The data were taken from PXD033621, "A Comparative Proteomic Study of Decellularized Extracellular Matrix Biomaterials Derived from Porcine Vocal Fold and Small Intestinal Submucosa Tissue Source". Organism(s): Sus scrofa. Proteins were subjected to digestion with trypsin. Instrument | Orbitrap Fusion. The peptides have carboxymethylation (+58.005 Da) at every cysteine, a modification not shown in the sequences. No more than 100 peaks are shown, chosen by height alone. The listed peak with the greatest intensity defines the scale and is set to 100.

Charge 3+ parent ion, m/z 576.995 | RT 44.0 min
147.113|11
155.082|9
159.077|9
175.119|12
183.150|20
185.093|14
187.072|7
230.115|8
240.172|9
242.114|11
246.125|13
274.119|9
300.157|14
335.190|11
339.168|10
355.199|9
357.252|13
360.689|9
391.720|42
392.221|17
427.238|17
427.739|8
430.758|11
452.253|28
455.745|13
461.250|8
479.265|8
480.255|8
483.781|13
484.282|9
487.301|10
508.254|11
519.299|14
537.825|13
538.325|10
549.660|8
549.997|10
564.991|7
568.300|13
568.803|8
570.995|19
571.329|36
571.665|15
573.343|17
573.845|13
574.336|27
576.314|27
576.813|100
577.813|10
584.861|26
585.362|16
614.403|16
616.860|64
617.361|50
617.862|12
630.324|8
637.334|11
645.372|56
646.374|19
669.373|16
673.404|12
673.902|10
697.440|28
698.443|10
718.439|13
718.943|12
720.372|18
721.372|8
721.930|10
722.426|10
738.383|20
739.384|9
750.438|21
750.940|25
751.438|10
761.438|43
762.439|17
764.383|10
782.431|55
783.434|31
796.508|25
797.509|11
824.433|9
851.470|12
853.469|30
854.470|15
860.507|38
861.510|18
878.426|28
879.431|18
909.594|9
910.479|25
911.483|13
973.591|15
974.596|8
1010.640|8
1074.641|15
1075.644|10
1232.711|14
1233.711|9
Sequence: QTGPISATLVM(ox)TRPIK
Estimated confidence: 0.99
Chemical formula: C75H133N21O23S | Share of listed intensity explained: 48% | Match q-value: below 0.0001 | Order not fixed by the main ion series: Q1-T2, T12-R13, P14-I15
Fragment assignments: y(11)^2 (616.860) | y(11)^2 isotope (617.361) | y(6) (761.438) | y(7) (860.507) | parent-17^3 (571.329) | y(6)-64 (697.440) | y(11)-64^2 (584.861) | y(14)^2 isotope (750.940) | y(7)-64 (796.508) | y(14)^2 (750.438) | b(8)-18 (738.383) | parent-18^3 (570.995) | y(7) isotope (861.510) | y(6) isotope (762.439) | y(10)^2 (573.343) | y(5) (614.403) | y(11)-64^2 isotope (585.362) | y(9) (1074.641) | parent-17^3 isotope (571.665) | y(8) (973.591) | y(11) (1232.711) | y(9)^2 (537.825) | y(3) (357.252) | y(10)^2 isotope (573.845) | y(14)-64^2 (718.439) | y(14)-64^2 isotope (718.943) | y(11)^2 2nd isotope (617.862) | y(12)^2 (673.404) | b(9)-18 (851.470) | y(7)^2 (430.758) | b(7)-18 (637.334) | y(7)-64 isotope (797.509) | y(1) (147.113) | y(9)^2 isotope (538.325) | y(13)^2 (721.930) | y(14)^2 2nd isotope (751.438) | y(9) isotope (1075.644) | y(13)^2 isotope (722.426) | y(6)-64 isotope (698.443) | y(8)^2 (487.301) | y(12)^2 isotope (673.902) | y(11) isotope (1233.711) | y(8)-64 (909.594) | b(8)-18 isotope (739.384) | int GPIS (355.199) | y(9)-64 (1010.640) | y(8) isotope (974.596) | b(2) (230.115) | b(5)-18 (479.265)